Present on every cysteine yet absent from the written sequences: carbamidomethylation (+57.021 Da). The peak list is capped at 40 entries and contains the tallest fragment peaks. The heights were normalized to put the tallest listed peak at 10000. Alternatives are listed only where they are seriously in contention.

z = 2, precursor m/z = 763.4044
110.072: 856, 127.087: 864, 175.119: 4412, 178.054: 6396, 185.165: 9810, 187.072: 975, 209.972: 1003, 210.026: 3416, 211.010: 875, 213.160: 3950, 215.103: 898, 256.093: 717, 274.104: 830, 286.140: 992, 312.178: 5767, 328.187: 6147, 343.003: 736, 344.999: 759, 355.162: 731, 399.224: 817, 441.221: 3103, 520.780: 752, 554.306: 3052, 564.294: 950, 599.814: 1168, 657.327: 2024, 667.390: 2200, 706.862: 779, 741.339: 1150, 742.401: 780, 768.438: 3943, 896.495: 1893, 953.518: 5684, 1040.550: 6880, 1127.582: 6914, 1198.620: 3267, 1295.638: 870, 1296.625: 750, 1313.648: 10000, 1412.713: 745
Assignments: 1313.648 y12, 185.165 a2, 1127.582 y10, 1040.550 y9, 328.187 b3, 312.178 y2, 953.518 y8, 175.119 y1, 213.160 b2, 768.438 y6, 1198.620 y11, 441.221 y3, 554.306 y4, 667.390 y5, 657.327 y12 2+, 896.495 y7, 599.814 y11 2+, 741.339 b8-NH3, 286.140 internal-VDA, 187.072 internal-DA, 564.294 y10 2+, 215.103 internal-VD, 1295.638 y12-H2O, 110.072 imm. H, 274.104 internal-DAS, 399.224 b4, 706.862 y13 2+, 520.780 y9 2+, 1296.625 y12-NH3, 1412.713 y13, 256.093 internal-DAS-H2O
Peptide: IVDASSGQTLLEHR
Estimated confidence: near certain, 99%
Modifications: none | Chemical formula: C64H108N20O23 | Protein match: Isocitrate dehydrogenase [NADP] (idh, A0A0S4KL79) | Residues: 438-451 | Precursor neutral mass: 1524.794 Da

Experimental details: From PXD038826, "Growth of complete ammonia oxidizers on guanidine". Sample source (organism): Candidatus Nitrospira inopinata. Enzyme: trypsin. Mass spectrometer: Q Exactive HF. Fragmentation method: HCD.